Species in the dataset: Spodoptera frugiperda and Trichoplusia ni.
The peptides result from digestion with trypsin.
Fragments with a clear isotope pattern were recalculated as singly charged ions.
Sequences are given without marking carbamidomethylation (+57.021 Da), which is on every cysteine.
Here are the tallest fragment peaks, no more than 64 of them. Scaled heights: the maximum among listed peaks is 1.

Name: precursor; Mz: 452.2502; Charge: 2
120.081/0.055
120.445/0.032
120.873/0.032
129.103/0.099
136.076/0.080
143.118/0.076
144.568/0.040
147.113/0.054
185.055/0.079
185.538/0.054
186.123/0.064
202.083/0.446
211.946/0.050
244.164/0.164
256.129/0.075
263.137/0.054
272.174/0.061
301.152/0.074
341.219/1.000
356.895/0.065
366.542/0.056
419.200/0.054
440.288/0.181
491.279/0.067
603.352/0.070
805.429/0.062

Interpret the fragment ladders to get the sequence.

The uncharged mass of the precursor at m/z 452.2502 (2+) is 902.486 Da.

y-ion series, C-terminus onward, starting at 19.018 (water plus a proton):
y1 147.113: +128.095 = K
y2 244.164: +97.051 = P
y3 341.219: +97.055 = P
y4 440.288: +99.069 = V
y5 603.352: +163.064 = Y
From the last y ion to the intact peptide (MH+): 300.14 = a gap that could be H + Y, or N + W

Here is the b series, read from the N-terminus and starting from a proton (1.007):
b2 202.083: +201.076 = a gap that could be N + S
b3 301.152: +99.069 = V

So far the sequence reads [201.076]VYVPPK, with masses in place of the unread parts.

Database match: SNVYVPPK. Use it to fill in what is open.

SN weighs 201.075, for the gap of 201.076.
Calculated mass 902.486 Da; observed 902.486 Da.

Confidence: 99%
Explained peaks:
129.103,y1-H2O
136.076,imm Y
147.113,y1
185.055,b2-NH3
202.083,b2
244.164,y2
263.137,int(VY)
301.152,b3
341.219,y3
440.288,y4
603.352,y5